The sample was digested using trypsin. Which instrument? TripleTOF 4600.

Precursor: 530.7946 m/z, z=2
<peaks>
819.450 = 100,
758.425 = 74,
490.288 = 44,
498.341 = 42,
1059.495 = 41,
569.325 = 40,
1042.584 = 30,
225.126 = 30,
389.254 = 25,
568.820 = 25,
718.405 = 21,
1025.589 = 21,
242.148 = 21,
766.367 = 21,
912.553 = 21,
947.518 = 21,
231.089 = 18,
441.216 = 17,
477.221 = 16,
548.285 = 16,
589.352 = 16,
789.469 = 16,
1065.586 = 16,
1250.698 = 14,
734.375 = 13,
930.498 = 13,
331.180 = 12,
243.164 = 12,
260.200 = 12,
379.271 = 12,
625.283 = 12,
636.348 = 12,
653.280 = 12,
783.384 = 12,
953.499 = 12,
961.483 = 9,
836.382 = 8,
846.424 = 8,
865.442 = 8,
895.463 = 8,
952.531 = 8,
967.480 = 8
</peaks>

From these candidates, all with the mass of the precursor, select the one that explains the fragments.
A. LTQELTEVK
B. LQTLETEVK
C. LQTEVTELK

Choice C, LQTEVTELK. The number of matched b and y ions is 3 for A, 4 for B and 7 for C.

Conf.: 90%
Peak identities: 260.20 [y(2)], 490.29 [y(4)], 589.35 [y(5)], 718.41 [y(6)], 819.45 [y(7)], 947.52 [y(8)], 242.15 [b(2)], 225.13 [b(2)-17], 783.38 [b(7)-18]